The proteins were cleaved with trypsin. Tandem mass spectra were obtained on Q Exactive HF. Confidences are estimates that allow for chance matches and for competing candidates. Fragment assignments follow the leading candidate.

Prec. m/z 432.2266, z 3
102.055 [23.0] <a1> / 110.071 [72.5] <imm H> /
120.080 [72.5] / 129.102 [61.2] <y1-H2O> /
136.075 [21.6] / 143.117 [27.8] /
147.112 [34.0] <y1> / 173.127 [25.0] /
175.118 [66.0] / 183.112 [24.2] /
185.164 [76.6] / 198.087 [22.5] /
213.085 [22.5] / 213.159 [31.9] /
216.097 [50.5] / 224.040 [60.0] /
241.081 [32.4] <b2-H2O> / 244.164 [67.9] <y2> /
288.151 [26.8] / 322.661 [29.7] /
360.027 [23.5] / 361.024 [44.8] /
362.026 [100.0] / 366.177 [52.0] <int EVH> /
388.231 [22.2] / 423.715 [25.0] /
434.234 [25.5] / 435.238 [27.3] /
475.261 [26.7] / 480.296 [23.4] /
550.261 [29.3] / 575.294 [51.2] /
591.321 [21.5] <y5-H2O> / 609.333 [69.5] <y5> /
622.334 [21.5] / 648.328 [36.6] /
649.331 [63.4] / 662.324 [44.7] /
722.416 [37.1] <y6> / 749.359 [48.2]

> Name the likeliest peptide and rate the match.
EESQVIEVHPK
ID confidence: confident, 99%

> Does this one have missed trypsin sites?
No site was missed.

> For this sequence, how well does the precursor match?
Compared with the calculated m/z (432.2261), the error amounts to +1.1 ppm.

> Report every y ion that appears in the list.
y1, y2, y5 and y6.